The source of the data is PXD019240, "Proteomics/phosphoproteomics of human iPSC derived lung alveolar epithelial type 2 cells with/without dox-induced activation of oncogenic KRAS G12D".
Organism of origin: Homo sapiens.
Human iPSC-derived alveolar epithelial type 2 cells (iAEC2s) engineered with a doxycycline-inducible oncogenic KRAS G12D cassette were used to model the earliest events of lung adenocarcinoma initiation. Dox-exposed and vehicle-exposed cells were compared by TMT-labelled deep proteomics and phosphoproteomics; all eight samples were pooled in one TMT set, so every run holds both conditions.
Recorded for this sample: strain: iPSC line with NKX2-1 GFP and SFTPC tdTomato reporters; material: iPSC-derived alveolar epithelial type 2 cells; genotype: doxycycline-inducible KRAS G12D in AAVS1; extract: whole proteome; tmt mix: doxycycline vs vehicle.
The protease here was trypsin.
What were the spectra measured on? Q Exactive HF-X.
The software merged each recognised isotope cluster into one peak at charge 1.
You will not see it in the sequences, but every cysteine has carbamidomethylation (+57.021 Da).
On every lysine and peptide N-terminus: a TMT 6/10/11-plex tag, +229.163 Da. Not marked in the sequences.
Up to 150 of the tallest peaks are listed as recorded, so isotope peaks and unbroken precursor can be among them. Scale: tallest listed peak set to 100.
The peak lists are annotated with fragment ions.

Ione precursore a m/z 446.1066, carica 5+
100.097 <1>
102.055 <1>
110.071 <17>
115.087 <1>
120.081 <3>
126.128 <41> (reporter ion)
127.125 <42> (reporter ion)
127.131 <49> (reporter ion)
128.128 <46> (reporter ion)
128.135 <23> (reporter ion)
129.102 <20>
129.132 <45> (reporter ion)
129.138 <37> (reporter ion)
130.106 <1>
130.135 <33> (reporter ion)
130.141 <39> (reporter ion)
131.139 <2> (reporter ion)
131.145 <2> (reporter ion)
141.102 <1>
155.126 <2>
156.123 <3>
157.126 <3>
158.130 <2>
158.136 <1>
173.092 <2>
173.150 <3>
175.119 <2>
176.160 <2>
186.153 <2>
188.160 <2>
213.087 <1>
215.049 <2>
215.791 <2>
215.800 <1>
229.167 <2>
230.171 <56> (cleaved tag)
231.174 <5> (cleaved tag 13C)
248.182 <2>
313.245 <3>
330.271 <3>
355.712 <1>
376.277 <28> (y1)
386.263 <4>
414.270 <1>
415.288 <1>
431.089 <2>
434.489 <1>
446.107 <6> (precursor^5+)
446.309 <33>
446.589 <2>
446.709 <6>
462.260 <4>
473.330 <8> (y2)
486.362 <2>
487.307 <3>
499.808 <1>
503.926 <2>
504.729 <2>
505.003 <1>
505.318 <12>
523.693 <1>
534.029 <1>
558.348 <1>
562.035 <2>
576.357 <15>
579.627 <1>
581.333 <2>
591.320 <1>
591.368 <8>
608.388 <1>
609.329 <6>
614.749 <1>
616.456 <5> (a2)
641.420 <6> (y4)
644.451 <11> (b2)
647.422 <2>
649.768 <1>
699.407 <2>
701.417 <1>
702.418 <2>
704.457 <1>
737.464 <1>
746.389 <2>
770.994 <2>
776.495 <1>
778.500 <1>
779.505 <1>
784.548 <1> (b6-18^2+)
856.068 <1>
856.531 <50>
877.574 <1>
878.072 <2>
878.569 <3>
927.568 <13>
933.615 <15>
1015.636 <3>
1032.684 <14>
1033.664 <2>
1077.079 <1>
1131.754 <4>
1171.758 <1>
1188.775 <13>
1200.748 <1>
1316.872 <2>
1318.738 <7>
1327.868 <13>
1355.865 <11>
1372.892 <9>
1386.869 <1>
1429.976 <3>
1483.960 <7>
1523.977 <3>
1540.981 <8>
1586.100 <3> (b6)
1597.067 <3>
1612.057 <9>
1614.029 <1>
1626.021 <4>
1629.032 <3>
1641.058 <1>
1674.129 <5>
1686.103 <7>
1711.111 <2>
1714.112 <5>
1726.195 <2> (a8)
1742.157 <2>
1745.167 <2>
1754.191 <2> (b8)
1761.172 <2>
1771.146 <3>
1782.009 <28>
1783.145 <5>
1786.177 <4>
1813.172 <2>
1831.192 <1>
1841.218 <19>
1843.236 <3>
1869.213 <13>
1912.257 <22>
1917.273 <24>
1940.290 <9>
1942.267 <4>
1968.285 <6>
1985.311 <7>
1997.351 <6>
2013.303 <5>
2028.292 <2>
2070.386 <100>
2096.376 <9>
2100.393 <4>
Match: GKNLKKPAPK (fairly confident, 90%)
PTMs: only the fixed ones; Formula: C89[13C]20H189N20[15N]5O22; Calculated monoisotopic mass: 2225.4962 Da; Mass error: +0.2 ppm; Matched intensity: 40%; Bonds covered: 4 of 9; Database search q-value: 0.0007; From protein: Supervillin (SVIL, O95425); Position in protein: 2093-2102; Neutral mass: 2225.497 Da; Residues whose order the peaks leave open: G1-K2, N3-K6, P7-A8